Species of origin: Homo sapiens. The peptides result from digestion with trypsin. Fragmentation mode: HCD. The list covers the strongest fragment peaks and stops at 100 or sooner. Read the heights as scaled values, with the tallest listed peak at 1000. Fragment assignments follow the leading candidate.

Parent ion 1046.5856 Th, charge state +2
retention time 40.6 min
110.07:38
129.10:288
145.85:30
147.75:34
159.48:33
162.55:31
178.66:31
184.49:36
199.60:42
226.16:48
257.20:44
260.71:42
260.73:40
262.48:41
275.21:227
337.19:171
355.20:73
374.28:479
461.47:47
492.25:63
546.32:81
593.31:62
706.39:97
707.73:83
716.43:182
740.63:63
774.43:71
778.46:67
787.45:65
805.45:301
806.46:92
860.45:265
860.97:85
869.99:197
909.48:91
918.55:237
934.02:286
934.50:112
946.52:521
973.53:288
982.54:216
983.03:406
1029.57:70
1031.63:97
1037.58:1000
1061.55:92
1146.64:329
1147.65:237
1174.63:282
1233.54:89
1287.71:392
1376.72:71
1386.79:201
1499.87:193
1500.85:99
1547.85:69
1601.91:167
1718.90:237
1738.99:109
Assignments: y2 = 275.21; y3 = 374.28; y5 = 546.32; y7 = 716.43; y9 = 946.52; y10 = 1061.55; y11 = 1174.63; y12 = 1287.71; y13 = 1386.79; y14 = 1499.87; y17++ = 934.02; y18++ = 982.54; b2 = 226.16; b3 = 355.20; b4 = 492.25; b5 = 593.31; b6 = 706.39; b7 = 805.45; b8 = 918.55; b9 = 1031.63; b10 = 1146.64; b12 = 1376.72; b16 = 1718.90; b17++ = 909.48; b18++ = 973.53; y1-H2O = 129.10; y2-H2O = 257.20; y16-NH3++ = 860.97; b3-H2O = 337.19; b7-H2O = 787.45; precursor-H2O++ = 1037.58; H immonium = 110.07; y18++ iso1 = 983.03
First choice: KPEHTLVLLDTEGLGDVKK (0.99)
Formula: C93H158N24O30; Calculated mass: 2091.1576 Da; Source protein: Guanylate-binding protein 3 (GBP3, Q9H0R5)